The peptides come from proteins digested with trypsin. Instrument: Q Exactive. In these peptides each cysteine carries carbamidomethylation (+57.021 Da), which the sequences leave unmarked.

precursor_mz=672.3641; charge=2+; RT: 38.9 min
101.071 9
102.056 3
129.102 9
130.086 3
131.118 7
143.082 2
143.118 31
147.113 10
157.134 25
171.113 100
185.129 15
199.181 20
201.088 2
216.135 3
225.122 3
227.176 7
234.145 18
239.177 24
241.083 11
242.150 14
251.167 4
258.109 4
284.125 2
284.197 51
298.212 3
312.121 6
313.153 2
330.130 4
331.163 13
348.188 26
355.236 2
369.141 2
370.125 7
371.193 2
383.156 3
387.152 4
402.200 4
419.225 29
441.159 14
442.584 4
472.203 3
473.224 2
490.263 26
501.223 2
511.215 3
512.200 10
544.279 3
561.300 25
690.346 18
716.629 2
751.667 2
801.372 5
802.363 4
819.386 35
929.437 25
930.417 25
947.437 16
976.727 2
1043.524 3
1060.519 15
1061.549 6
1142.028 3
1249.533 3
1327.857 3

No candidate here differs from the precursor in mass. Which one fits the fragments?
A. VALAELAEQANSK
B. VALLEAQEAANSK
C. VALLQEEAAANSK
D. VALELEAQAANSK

(C)
b and y ions matched to peaks: 8 for A, 9 for B, 12 for C and 8 for D.

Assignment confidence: 99%
What each peak is:
147.11 → y1
234.15 → y2
348.19 → y3
419.23 → y4
490.26 → y5
561.30 → y6
690.35 → y7
819.39 → y8
947.44 → y9
1060.52 → y10
171.11 → b2
284.20 → b3
129.10 → y1-H2O
130.09 → y1-NH3
216.14 → y2-H2O
331.16 → y3-NH3
402.20 → y4-NH3
544.28 → y6-NH3
801.37 → y8-H2O
802.36 → y8-NH3
929.44 → y9-H2O
930.42 → y9-NH3
143.12 → a2
143.08 → AA internal
157.13 → AL-CO internal
185.13 → AL internal
199.18 → LL-CO internal
201.09 → EA internal
227.18 → LL internal
242.15 → LQ internal
258.11 → QE internal
298.21 → ALL internal
312.12 → EEA-H2O internal
330.13 → EEA internal
355.24 → LLQ internal
369.14 → QEE-H2O internal
371.19 → LQE internal
387.15 → QEE internal
101.07 → immonium Q
102.06 → immonium E